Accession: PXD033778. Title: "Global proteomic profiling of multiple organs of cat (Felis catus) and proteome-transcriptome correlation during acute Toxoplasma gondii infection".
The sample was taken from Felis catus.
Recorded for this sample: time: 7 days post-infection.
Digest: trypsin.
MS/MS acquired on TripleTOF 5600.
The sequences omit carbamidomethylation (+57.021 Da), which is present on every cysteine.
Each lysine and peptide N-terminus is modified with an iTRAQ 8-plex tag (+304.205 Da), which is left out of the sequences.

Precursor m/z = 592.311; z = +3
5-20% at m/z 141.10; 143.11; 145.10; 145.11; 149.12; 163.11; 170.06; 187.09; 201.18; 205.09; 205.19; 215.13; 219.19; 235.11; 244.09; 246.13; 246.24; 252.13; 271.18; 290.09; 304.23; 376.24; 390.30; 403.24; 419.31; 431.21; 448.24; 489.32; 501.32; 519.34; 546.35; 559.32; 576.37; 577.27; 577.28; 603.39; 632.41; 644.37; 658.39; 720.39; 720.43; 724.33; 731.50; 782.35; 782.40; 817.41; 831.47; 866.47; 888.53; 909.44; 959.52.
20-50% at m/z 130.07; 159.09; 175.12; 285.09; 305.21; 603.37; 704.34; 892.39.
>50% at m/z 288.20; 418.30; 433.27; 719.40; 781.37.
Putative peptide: LWDFQGFECIR
How sure: 90%
Share of listed intensity explained: 45% | Bonds covered: 9 of 10 | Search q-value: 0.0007 | Order not shown by the fragments: W2-D3
Peak assignments:
b1+: 418.30
y6+: 781.37
b3+: 719.40
y2+: 288.20
imm(W): 159.09
intact tag: 305.21
y1+: 175.12
y7-NH3+: 892.39
y2-NH3+: 271.18
a1+: 390.30
y4+: 577.28
y3+: 448.24
y5+: 724.33
y3-NH3+: 431.21
a2+: 576.37
b4+: 866.47